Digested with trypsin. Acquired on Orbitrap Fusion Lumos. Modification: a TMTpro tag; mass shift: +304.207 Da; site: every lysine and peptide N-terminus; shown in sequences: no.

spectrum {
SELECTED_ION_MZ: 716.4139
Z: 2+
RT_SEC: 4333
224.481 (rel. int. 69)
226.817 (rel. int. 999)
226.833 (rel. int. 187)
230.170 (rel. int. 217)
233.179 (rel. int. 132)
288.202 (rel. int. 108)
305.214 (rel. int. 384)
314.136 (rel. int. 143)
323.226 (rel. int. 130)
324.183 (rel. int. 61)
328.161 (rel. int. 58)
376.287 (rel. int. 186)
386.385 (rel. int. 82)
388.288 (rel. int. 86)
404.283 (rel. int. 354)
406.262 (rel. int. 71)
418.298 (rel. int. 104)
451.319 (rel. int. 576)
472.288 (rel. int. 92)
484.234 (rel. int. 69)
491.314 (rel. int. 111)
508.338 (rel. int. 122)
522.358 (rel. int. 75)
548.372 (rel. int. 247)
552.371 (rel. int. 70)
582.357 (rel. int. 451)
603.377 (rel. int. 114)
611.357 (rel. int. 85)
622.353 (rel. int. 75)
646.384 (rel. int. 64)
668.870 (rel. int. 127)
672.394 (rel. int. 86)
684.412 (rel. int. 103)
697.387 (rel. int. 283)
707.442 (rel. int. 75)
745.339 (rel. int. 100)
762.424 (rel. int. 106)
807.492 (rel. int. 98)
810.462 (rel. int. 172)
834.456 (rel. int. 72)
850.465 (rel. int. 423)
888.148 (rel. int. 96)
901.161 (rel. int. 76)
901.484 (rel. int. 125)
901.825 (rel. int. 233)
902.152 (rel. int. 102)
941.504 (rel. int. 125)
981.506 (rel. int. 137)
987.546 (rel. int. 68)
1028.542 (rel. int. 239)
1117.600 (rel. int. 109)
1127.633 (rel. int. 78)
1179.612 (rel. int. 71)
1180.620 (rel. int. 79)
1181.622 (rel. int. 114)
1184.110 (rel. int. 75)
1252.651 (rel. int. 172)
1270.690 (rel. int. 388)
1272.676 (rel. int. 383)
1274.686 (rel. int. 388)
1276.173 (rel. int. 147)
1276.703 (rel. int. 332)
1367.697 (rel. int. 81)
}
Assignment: VSMLDMK
Estimated confidence: very high
Modifications: only the fixed ones; Chemical formula: C50[13C]14H112N10[15N]4O17S2; Matched intensity: 33%; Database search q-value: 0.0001; Precursor neutral mass: 1430.813 Da
What each peak is:
451.319 y1
582.357 y2
850.465 b5
305.214 tag ion
404.283 b1
697.387 y3
1028.542 y6
376.287 a1
810.462 y4
981.506 b6
941.504 y5
491.314 b2
622.353 b3